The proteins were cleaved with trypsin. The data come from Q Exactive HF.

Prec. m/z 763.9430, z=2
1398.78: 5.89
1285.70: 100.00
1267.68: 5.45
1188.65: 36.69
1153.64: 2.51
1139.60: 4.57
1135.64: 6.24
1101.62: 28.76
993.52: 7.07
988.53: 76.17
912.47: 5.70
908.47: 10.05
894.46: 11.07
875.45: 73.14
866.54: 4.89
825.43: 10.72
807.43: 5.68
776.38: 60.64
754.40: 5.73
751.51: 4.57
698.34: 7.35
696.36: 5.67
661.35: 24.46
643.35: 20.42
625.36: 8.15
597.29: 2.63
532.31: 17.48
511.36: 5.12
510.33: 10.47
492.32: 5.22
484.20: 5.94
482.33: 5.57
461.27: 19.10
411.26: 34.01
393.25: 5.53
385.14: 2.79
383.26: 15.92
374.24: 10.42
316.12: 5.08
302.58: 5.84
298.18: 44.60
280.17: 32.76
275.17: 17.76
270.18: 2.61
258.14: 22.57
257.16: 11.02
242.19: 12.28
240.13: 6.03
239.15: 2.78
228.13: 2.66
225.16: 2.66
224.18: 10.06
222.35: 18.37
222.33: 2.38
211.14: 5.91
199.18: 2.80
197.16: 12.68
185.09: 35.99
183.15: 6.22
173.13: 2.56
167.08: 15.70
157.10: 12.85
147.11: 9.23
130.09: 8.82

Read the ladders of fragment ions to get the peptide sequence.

The precursor m/z of 763.9430 at charge 2+ translates to a neutral mass of 1525.871 Da.

Series: y; read from: C-terminus; start: water plus a proton (19.018):
y1 147.11: +128.09 = K
y2 275.17: +128.06 = Q
y3 374.24: +99.07 = V
y4 461.27: +87.03 = S
y5 532.31: +71.04 = A
y6 661.35: +129.04 = E
y7 776.38: +115.03 = D
y8 875.45: +99.07 = V
y9 988.53: +113.08 = L/I
y10 1101.62: +113.09 = L/I
y11 1188.65: +87.03 = S
y12 1285.70: +97.05 = P
y13 1398.78: +113.08 = L/I
The whole peptide (MH+) lies 128.10 above the last y ion, matching K

b ions read from the N-terminal end; the starting point is a proton (1.007):
b2 242.19: +241.18 = a mass that would fit K + L/I
b? 751.51: +509.32 = residues not identified by this step
b? 866.54: +115.03 = D
b? 1153.64: +287.10 = residues not identified by this step
Gap from the last b ion to MH+ - H2O: 355.23 = residues not identified by this step

For the matched peptide, KLPSILVDEASVQK, the calculated mass is 1525.872 Da. Note that the steps do not separate L from I.

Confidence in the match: firm, 99%
Peaks accounted for: 147.11 y1 | 275.17 y2 | 374.24 y3 | 461.27 y4 | 532.31 y5 | 661.35 y6 | 776.38 y7 | 875.45 y8 | 988.53 y9 | 1101.62 y10 | 1188.65 y11 | 1285.70 y12 | 643.35 y12 2+ | 1398.78 y13 | 242.19 b2 | 751.51 b7 | 866.54 b8 | 1153.64 b11 | 130.09 y1-NH3 | 257.16 y2-H2O | 258.14 y2-NH3 | 1267.68 y12-H2O | 224.18 b2-H2O | 225.16 b2-NH3 | 1135.64 b11-H2O | 157.10 internal-PS-CO | 167.08 internal-PS-H2O | 183.15 internal-LP-CO | 185.09 internal-PS | 211.14 internal-LP | 228.13 internal-VQ | 280.17 internal-LPS-H2O | 298.18 internal-LPS | 316.12 internal-DEA | 411.26 internal-LPSI | 510.33 internal-PSILV